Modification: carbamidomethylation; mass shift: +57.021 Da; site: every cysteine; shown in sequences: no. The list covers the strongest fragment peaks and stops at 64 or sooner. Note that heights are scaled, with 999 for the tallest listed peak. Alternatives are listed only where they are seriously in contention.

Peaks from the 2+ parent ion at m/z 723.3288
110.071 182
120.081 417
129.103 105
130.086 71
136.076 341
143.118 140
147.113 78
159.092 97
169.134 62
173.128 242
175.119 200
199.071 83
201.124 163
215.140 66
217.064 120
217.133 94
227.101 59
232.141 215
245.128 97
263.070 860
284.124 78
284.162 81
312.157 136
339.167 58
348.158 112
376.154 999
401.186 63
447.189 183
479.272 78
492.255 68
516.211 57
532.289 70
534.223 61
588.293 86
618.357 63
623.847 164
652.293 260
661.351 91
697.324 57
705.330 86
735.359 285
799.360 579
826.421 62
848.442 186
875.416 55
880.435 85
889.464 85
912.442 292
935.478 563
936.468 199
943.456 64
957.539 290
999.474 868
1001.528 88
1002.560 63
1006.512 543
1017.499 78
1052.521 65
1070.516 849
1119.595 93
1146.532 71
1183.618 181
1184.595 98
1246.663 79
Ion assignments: Imm-F (120.081), internal-SL-CO (173.128), y1 (175.119), b2-CH4SO (199.071), internal-SL (201.124), y2 (232.141), b2 (263.070), b3-CH4SO (312.157), a3 (348.158), b3 (376.154), b4 (447.189), y4 (492.255), b5-H2O (516.211), b5 (534.223), y5-CH4SO (588.293), y5 (652.293), y6-CH4SO (735.359), y6 (799.360), y7-CH4SO (848.442), y7 (912.442), y8-CH4SO (935.478), y8 (999.474), y9-CH4SO (1006.512), y9 (1070.516), y10-CH4SO (1119.595)
Candidates:
- M[Oxidation]DLASLFCM[Oxidation]IGR (fairly high)
Mods: oxidation on M1 and oxidation on M9
Calculated monoisotopic mass: 1444.6513 Da
Cleavages seen: 9 of 11
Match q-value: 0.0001
Measured neutral mass: 1444.643 Da
Residues the ladder does not order: M1-D2, M9-I10

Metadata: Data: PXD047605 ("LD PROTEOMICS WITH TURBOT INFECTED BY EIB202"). Source species: Scophthalmus maximus. Sample conditions: material: liver lipid droplets; time: 48 hours post-injection; treatment: PBS injection (control). Digest: trypsin. MS2 spectra: HCD, acquired on Q Exactive HF.